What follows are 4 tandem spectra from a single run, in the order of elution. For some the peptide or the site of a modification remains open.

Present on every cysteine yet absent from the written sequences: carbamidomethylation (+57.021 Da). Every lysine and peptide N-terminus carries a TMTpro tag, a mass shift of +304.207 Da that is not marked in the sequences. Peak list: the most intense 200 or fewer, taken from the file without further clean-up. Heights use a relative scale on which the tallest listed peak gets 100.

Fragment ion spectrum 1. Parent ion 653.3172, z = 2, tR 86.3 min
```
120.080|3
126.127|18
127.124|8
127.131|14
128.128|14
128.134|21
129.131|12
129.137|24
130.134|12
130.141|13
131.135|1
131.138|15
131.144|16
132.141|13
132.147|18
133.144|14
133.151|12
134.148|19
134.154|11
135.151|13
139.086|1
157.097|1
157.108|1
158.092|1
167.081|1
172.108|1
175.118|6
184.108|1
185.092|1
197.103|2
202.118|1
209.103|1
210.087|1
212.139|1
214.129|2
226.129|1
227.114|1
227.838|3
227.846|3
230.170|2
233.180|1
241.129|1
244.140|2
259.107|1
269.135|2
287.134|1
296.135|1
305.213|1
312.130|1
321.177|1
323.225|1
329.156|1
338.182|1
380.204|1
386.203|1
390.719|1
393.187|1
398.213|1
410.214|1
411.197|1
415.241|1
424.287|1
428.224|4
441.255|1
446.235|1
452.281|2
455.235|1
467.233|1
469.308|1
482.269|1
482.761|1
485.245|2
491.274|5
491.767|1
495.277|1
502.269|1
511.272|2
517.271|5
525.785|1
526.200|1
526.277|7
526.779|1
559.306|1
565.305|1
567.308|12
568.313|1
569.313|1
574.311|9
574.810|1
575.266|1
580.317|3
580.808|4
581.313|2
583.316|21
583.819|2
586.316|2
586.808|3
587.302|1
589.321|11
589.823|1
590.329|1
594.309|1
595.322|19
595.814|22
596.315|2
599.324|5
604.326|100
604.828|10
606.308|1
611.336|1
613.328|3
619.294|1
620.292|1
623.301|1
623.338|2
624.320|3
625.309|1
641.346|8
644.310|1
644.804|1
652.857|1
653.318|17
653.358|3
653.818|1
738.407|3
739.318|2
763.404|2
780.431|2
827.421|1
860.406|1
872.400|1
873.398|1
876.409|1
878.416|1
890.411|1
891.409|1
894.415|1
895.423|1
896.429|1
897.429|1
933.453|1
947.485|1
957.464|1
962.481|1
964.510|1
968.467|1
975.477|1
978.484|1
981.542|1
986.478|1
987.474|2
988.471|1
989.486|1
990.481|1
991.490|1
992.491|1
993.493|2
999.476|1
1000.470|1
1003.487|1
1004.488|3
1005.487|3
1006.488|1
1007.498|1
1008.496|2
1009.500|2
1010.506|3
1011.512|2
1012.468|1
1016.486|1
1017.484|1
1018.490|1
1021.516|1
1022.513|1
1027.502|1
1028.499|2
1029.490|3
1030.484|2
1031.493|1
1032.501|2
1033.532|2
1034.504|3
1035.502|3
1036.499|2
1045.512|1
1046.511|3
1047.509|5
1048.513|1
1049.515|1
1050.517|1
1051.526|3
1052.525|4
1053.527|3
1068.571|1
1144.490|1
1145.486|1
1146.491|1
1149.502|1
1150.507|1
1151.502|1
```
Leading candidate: FDGRPSS[Phospho]R
Estimated probability: 0.90
Alternative assignments: FDGRPS[Phospho]SR - 0.10
Positional isomers that this scan does not fully resolve.
Error: -0.0 ppm
Species: Homo sapiens
Neutral mass: 1304.620 Da
Peaks accounted for (best match):
175.118,y(1)
526.200,y(4)
739.318,y(6)
452.281,b(1)
567.308,b(2)
780.431,b(4)
390.719,b(4)^2
964.510,b(6)
482.761,b(6)^2
157.108,y(1)-H2O
158.092,y(1)-NH3
244.140,y(2)-H3PO4
428.224,y(4)-H3PO4
641.346,y(6)-H3PO4
321.177,y(6)-H3PO4^2
763.404,b(4)-NH3
947.485,b(6)-NH3
1033.532,b(7)-H3PO4
517.271,b(7)-H3PO4^2
424.287,a(1)
604.326,parent-H3PO4^2
644.310,parent-H2O^2
653.318,parent^2
157.097,internal-PS-CO
167.081,internal-PS-H2O
185.092,internal-PS
214.129,internal-GR
329.156,internal-DGR
398.213,internal-GRPS
120.080,imm F
305.213,intact tag
126.127,reporter ion
127.124,reporter ion
127.131,reporter ion
128.128,reporter ion
128.134,reporter ion
129.131,reporter ion
129.137,reporter ion
130.134,reporter ion
130.141,reporter ion
131.135,reporter ion
131.138,reporter ion
131.144,reporter ion
132.141,reporter ion
132.147,reporter ion
133.144,reporter ion
133.151,reporter ion
134.148,reporter ion
134.154,reporter ion
135.151,reporter ion
568.313,b(2)+i
569.313,b(2)+2i
604.828,parent-H3PO4^2+i
653.818,parent^2+i

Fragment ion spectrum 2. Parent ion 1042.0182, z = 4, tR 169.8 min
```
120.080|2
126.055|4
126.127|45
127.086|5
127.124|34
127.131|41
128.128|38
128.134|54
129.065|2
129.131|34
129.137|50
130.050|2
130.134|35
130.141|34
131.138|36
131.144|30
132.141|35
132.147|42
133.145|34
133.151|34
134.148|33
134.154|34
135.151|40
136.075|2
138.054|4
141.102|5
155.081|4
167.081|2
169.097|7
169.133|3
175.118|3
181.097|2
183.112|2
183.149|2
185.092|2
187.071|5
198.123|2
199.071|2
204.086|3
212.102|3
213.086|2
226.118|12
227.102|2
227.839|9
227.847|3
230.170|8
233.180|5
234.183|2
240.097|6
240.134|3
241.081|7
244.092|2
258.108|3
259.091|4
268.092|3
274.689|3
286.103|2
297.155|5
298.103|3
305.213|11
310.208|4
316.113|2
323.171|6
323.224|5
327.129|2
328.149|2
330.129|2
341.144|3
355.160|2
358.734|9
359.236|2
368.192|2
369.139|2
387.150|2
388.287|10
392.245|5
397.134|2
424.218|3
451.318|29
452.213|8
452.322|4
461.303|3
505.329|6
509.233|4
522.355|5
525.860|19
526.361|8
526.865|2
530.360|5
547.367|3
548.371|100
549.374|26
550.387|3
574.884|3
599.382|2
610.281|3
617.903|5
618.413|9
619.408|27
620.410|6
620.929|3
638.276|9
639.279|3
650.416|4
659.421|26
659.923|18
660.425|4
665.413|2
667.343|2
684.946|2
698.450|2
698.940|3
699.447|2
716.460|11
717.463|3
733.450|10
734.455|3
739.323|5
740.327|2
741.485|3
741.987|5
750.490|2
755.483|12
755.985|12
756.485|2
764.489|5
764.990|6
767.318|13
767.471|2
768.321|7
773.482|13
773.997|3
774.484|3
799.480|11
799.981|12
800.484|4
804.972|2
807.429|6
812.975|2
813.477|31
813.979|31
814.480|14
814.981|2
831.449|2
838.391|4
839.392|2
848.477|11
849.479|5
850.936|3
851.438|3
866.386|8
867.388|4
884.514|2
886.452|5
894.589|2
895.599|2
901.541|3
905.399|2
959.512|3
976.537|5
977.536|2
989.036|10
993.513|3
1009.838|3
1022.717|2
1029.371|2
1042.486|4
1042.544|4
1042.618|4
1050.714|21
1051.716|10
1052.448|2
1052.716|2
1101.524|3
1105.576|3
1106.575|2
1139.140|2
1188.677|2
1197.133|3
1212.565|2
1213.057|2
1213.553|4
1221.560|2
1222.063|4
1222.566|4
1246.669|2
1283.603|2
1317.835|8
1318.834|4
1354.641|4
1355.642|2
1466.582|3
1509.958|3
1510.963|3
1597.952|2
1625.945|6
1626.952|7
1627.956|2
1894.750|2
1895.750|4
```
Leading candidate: SILKPST[Phospho]PIPPQEGEEVGES[Phospho]SEEQDNAPK
Estimated probability: 0.50
Alternative assignments: SILKPST[Phospho]PIPPQEGEEVGESS[Phospho]EEQDNAPK - 0.40
Positional isomers that this scan does not fully resolve.
Species: Homo sapiens
Neutral mass: 4164.044 Da
Peaks accounted for (best match):
451.318,y(1)
548.371,y(2)
274.689,y(2)^2
619.408,y(3)
310.208,y(3)^2
733.450,y(4)
848.477,y(5)
976.537,y(6)
1105.576,y(7)
392.245,b(1)
505.329,b(2)
618.413,b(3)
1050.714,b(4)
525.860,b(4)^2
617.903,b(6)^2
1625.945,b(9)
813.477,b(9)^2
530.360,y(2)-H2O
831.449,y(5)-NH3
959.512,y(6)-NH3
1221.560,y(20)-H3PO4^2
1317.835,b(7)-H3PO4
659.421,b(7)-H3PO4^2
764.489,b(9)-H3PO4^2
1022.717,a(4)
1597.952,a(9)
141.102,internal-AP-CO
167.081,internal-PS-H2O
169.097,internal-AP
185.092,internal-PS
187.071,internal-EG
198.123,internal-PQ-CO
226.118,internal-PQ
240.097,internal-QE-H2O
241.081,internal-EE-H2O
244.092,internal-QD
258.108,internal-QE
259.091,internal-EE
298.103,internal-EGE-H2O
316.113,internal-EGE
323.171,internal-PPQ
355.160,internal-PQE
369.139,internal-EEQ-H2O
387.150,internal-EEQ
452.213,internal-PPQE
509.233,internal-PPQEG
638.276,internal-PPQEGE
305.213,intact tag
126.127,reporter ion
127.124,reporter ion
127.131,reporter ion
128.128,reporter ion
128.134,reporter ion
129.131,reporter ion
129.137,reporter ion
130.134,reporter ion
130.141,reporter ion
131.138,reporter ion
131.144,reporter ion
132.141,reporter ion
132.147,reporter ion
133.145,reporter ion
133.151,reporter ion
134.148,reporter ion
134.154,reporter ion
135.151,reporter ion
452.322,y(1)+i
526.361,b(4)^2+i
526.865,b(4)^2+2i
549.374,y(2)+i
620.410,y(3)+i
639.279,internal-PPQEGE+i
659.923,b(7)-H3PO4^2+i
660.425,b(7)-H3PO4^2+2i
734.455,y(4)+i
764.990,b(9)-H3PO4^2+i
813.979,b(9)^2+i
814.480,b(9)^2+2i
814.981,b(9)^2+3i
849.479,y(5)+i
977.536,y(6)+i
1051.716,b(4)+i
1052.716,b(4)+2i
1106.575,y(7)+i
1222.063,y(20)-H3PO4^2+i
1222.566,y(20)-H3PO4^2+2i
1318.834,b(7)-H3PO4+i
1626.952,b(9)+i
1627.956,b(9)+2i

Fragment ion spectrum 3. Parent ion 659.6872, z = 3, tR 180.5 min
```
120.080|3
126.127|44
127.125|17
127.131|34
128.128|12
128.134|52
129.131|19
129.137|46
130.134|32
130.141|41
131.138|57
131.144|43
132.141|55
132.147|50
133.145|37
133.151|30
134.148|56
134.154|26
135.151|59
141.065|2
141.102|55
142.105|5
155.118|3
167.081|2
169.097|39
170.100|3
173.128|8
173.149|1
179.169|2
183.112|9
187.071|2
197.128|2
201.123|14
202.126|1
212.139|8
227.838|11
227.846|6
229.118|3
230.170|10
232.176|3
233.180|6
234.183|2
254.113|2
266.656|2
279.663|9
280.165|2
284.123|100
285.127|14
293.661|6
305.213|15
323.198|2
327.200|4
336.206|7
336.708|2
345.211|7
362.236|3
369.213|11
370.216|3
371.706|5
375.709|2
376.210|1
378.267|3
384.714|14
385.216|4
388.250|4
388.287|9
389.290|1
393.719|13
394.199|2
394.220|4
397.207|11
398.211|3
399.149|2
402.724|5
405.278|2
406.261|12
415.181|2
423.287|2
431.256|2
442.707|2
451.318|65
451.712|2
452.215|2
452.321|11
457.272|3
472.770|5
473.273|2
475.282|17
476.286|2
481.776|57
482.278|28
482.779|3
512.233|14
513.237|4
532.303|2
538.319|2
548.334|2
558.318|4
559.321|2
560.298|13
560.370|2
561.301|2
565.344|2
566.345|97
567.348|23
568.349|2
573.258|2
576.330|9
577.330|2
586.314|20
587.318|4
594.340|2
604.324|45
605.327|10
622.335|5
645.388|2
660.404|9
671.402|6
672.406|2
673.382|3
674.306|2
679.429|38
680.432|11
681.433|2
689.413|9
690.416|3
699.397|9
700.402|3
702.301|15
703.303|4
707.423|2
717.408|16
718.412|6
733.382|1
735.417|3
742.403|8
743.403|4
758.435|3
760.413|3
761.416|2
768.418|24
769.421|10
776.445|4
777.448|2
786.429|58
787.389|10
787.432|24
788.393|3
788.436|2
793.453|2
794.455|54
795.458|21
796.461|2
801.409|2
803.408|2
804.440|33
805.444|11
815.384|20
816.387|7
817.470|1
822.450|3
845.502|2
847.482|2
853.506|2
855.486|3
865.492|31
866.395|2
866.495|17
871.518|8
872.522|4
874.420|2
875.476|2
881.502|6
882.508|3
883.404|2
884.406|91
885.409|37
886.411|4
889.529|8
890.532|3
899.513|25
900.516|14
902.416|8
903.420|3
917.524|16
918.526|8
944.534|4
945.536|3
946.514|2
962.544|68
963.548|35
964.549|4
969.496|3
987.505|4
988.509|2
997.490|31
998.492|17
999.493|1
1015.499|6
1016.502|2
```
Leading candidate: TS[Phospho]EISIPADLDK
Estimated probability: 0.98
Error: +1.7 ppm
Species: Homo sapiens
Neutral mass: 1976.040 Da
Peaks accounted for:
451.318,y(1)
566.345,y(2)
679.429,y(3)
794.455,y(4)
865.492,y(5)
962.544,y(6)
481.776,y(6)^2
538.319,y(7)^2
406.261,b(1)
573.258,b(2)
702.301,b(3)
815.384,b(4)
902.416,b(5)
1015.499,b(6)
548.334,y(2)-H2O
776.445,y(4)-H2O
847.482,y(5)-H2O
944.534,y(6)-H2O
472.770,y(6)-H2O^2
475.282,b(2)-H3PO4
604.324,b(3)-H3PO4
717.408,b(4)-H3PO4
804.440,b(5)-H3PO4
884.406,b(5)-H2O
917.524,b(6)-H3PO4
997.490,b(6)-H2O
378.267,a(1)
674.306,a(3)
787.389,a(4)
874.420,a(5)
987.505,a(6)
141.102,internal-PA-CO
169.097,internal-PA
173.128,internal-IS-CO
183.112,internal-IS-H2O
187.071,internal-AD
201.123,internal-IS
229.118,internal-DL
284.123,internal-PAD
369.213,internal-SIPA
397.207,internal-IPAD
415.181,internal-ADLD
512.233,internal-PADLD
305.213,intact tag
126.127,reporter ion
127.125,reporter ion
127.131,reporter ion
128.128,reporter ion
128.134,reporter ion
129.131,reporter ion
129.137,reporter ion
130.134,reporter ion
130.141,reporter ion
131.138,reporter ion
131.144,reporter ion
132.141,reporter ion
132.147,reporter ion
133.145,reporter ion
133.151,reporter ion
134.148,reporter ion
134.154,reporter ion
135.151,reporter ion
142.105,internal-PA-CO+i
170.100,internal-PA+i
202.126,internal-IS+i
285.127,internal-PAD+i
370.216,internal-SIPA+i
398.211,internal-IPAD+i
452.321,y(1)+i
473.273,y(6)-H2O^2+i
476.286,b(2)-H3PO4+i
482.278,y(6)^2+i
482.779,y(6)^2+2i
513.237,internal-PADLD+i
567.348,y(2)+i
568.349,y(2)+2i
605.327,b(3)-H3PO4+i
680.432,y(3)+i
681.433,y(3)+2i
703.303,b(3)+i
718.412,b(4)-H3PO4+i
777.448,y(4)-H2O+i
788.393,a(4)+i
795.458,y(4)+i
796.461,y(4)+2i
805.444,b(5)-H3PO4+i
816.387,b(4)+i
866.495,y(5)+i
885.409,b(5)-H2O+i
886.411,b(5)-H2O+2i
903.420,b(5)+i
918.526,b(6)-H3PO4+i
945.536,y(6)-H2O+i
963.548,y(6)+i
964.549,y(6)+2i
988.509,a(6)+i
998.492,b(6)-H2O+i
999.493,b(6)-H2O+2i
1016.502,b(6)+i

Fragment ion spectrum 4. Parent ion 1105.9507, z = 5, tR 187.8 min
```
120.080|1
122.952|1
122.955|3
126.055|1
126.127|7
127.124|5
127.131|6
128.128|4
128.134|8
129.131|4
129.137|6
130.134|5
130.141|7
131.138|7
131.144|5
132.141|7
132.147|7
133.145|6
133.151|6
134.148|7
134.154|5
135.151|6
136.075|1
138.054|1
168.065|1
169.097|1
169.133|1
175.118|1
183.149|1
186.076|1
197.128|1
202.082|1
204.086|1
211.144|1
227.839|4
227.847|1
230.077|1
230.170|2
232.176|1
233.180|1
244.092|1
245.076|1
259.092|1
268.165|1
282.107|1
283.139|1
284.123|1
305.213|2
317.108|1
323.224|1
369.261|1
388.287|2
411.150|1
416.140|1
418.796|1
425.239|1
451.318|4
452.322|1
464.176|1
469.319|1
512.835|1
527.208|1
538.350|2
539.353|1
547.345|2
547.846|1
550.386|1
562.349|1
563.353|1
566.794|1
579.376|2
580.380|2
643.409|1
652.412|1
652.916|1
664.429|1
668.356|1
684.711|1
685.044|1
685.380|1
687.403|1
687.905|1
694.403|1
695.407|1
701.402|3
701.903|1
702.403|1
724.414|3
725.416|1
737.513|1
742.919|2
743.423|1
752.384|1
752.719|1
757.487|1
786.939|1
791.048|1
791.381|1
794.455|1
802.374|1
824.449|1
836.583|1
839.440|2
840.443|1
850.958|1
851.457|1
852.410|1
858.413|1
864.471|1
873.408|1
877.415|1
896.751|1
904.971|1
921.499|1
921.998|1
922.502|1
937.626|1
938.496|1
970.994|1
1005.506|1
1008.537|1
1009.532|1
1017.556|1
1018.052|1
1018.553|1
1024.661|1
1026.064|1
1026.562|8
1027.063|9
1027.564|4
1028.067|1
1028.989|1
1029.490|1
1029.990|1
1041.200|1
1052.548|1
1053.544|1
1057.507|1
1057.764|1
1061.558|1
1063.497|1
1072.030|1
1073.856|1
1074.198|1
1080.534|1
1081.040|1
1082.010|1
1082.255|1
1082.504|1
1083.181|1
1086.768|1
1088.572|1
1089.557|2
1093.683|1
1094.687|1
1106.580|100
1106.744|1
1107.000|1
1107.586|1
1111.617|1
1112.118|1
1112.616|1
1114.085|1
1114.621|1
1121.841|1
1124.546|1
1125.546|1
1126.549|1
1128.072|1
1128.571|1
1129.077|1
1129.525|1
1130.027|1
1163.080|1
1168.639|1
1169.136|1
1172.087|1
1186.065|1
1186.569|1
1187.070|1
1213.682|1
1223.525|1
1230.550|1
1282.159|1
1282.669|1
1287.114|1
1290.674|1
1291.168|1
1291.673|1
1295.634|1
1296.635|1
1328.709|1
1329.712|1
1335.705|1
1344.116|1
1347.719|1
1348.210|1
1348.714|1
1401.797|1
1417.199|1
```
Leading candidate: KVTSS[Phospho]PIT[Phospho]SEEESNLSNDFIDENGLPINKNENVNGESK
Estimated probability: 0.70
Alternative assignments: KVTS[Phospho]SPIT[Phospho]SEEESNLSNDFIDENGLPINKNENVNGESK - 0.10; KVTSS[Phospho]PITS[Phospho]EEESNLSNDFIDENGLPINKNENVNGESK - 0.10
Positional isomers that this scan does not fully resolve.
Species: Homo sapiens
Neutral mass: 5524.717 Da
Peaks accounted for (best match):
451.318,y(1)
538.350,y(2)
724.414,y(4)
1026.064,y(13)^2
1052.548,y(23)^3
737.513,b(1)
369.261,b(1)^2
836.583,b(2)
418.796,b(2)^2
937.626,b(3)
469.319,b(3)^2
1024.661,b(4)
512.835,b(4)^2
1401.797,b(7)
701.402,b(7)^2
1028.989,b(12)^2
1129.525,b(14)^2
1186.065,b(15)^2
1344.116,b(18)^2
1017.556,y(13)-NH3^2
1093.683,b(5)-H3PO4
547.345,b(5)-H3PO4^2
652.412,b(7)-H3PO4^2
742.919,b(8)-H3PO4^2
850.958,b(10)-H3PO4^2
1063.497,b(13)-H2O^2
1080.534,b(14)-H3PO4^2
268.165,internal-GLP
317.108,internal-SND
416.140,internal-DENG
464.176,internal-SNDF
757.487,internal-PINK
120.080,imm F
305.213,intact tag
126.127,reporter ion
127.124,reporter ion
127.131,reporter ion
128.128,reporter ion
128.134,reporter ion
129.131,reporter ion
129.137,reporter ion
130.134,reporter ion
130.141,reporter ion
131.138,reporter ion
131.144,reporter ion
132.141,reporter ion
132.147,reporter ion
133.145,reporter ion
133.151,reporter ion
134.148,reporter ion
134.154,reporter ion
135.151,reporter ion
452.322,y(1)+i
539.353,y(2)+i
547.846,b(5)-H3PO4^2+i
652.916,b(7)-H3PO4^2+i
701.903,b(7)^2+i
702.403,b(7)^2+2i
725.416,y(4)+i
743.423,b(8)-H3PO4^2+i
851.457,b(10)-H3PO4^2+i
1018.052,y(13)-NH3^2+i
1018.553,y(13)-NH3^2+2i
1029.490,b(12)^2+i
1029.990,b(12)^2+2i
1081.040,b(14)-H3PO4^2+i
1094.687,b(5)-H3PO4+i
1130.027,b(14)^2+i
1186.569,b(15)^2+i
1187.070,b(15)^2+2i

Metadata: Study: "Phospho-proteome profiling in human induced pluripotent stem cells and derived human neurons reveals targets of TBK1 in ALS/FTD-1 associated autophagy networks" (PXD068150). The biological source of the sample is Homo sapiens. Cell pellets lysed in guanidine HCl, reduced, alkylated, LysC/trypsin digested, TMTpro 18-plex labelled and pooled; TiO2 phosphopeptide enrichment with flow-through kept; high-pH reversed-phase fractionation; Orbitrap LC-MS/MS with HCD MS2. Conditions of this sample: method: TMTpro 18-plex, Orbitrap HCD MS2. Digest: trypsin. The fragments were produced by HCD.